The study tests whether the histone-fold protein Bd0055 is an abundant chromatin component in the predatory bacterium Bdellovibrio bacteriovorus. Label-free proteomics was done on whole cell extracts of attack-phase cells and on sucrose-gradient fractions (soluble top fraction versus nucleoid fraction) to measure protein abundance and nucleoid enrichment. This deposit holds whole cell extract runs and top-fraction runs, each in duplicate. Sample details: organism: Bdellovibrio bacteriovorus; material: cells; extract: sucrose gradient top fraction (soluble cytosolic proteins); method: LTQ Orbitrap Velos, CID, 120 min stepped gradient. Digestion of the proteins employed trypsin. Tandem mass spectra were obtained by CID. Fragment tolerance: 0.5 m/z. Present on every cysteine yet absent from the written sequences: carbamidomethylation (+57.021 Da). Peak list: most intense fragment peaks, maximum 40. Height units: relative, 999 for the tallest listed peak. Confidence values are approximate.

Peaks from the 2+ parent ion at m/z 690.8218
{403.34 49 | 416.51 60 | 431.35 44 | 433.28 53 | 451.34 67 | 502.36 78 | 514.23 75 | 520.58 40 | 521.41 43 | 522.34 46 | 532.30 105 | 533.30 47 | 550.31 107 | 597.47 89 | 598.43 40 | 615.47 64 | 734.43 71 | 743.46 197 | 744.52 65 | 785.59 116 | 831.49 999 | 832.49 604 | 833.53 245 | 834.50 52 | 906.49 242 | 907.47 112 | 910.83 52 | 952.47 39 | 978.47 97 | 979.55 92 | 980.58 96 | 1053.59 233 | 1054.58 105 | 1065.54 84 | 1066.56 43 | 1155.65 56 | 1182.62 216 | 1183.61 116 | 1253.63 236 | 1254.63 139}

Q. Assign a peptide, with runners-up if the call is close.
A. VSESFPSEDDLR, 0.99

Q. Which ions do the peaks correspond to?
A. y7+ (831.49), y9+ (1065.54), b5+ (550.31), b5-H2O+ (532.30), a5+ (522.34), y8+ or b9+ (978.47), y7+ isotope (832.49), y9+ isotope (1066.56)

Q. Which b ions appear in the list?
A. b5.

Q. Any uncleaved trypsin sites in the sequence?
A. Zero missed sites.